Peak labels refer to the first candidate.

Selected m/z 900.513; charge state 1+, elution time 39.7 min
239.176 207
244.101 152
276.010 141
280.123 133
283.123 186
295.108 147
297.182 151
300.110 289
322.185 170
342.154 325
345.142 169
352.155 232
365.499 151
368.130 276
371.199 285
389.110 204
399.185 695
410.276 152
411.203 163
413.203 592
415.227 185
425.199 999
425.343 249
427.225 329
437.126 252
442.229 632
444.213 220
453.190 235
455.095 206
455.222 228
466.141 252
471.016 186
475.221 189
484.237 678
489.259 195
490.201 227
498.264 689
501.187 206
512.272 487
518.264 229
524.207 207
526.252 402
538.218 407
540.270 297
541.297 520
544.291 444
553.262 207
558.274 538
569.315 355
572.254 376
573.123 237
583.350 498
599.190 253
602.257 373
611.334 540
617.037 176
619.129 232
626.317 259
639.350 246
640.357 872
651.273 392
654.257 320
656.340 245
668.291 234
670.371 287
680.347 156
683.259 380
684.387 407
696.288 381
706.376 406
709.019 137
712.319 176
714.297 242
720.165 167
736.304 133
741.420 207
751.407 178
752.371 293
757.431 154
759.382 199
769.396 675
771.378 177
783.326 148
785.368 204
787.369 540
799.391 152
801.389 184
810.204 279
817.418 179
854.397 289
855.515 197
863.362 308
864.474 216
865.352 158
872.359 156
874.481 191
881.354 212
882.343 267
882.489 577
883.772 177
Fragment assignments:
b4: 415.23
b5: 512.27
a6: 541.30
b6: 569.32
y6: 583.35
y7: 640.36
b7: 670.37
a8: 741.42
b8-H2O: 751.41
b8: 769.40
p-H2O: 882.49
Candidate: LFGPPGTVL
Reliability: 90%
Modifications: none
Formula: C44H69N9O11
Monoisotopic mass: 899.5117 Da
Matched intensity: 16%
Bond coverage: 7 of 8
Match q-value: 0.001
From protein: 3-oxo-5-alpha-steroid 4-dehydrogenase 2 (SRD5A2, P31213)
Location: 75-83
Species: Homo sapiens

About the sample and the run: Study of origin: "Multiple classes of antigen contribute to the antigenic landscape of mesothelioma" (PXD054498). The sample analysed here came from Homo sapiens. Note that the peptides were measured with no protease digestion. The data come from Bruker Daltonics timsTOF series.